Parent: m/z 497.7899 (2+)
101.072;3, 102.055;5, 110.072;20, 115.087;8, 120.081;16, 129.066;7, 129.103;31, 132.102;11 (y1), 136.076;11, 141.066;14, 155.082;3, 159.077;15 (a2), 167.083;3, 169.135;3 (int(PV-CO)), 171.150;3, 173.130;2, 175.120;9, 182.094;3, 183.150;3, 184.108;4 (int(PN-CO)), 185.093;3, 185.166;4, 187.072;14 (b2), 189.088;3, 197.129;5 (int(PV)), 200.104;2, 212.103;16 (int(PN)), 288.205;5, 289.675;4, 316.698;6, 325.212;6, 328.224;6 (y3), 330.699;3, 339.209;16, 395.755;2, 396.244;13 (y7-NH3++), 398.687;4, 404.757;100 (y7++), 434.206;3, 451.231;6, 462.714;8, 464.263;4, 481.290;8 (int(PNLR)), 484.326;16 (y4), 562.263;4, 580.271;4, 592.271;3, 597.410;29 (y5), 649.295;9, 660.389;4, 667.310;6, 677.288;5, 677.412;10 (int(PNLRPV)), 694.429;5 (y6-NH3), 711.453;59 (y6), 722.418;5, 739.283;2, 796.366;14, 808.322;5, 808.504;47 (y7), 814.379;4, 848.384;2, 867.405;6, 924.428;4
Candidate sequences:
1. ADPNLRPVL (99%)
Calculated mass: 993.5607 Da
Precursor error: +4.5 ppm
Cleavages seen: 6 of 8
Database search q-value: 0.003
Protein: Small ribosomal subunit protein uS9 (rpsI, A0A1M6GB14)
Residues: 90-98
Neutral mass: 993.565 Da

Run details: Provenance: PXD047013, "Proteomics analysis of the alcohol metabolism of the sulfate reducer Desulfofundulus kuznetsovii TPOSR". Source organism: Desulfofundulus sp. TPOSR. Sample conditions: strain: TPOSR (DSM 110707); genome: GCF_011393055.1; material: cells; treatment: lactate (20 mM) as electron donor; time: mid-exponential phase. Protein digestion was performed with trypsin. The mass spectrometer used was Orbitrap Exploris 480, with HCD as the fragmentation method.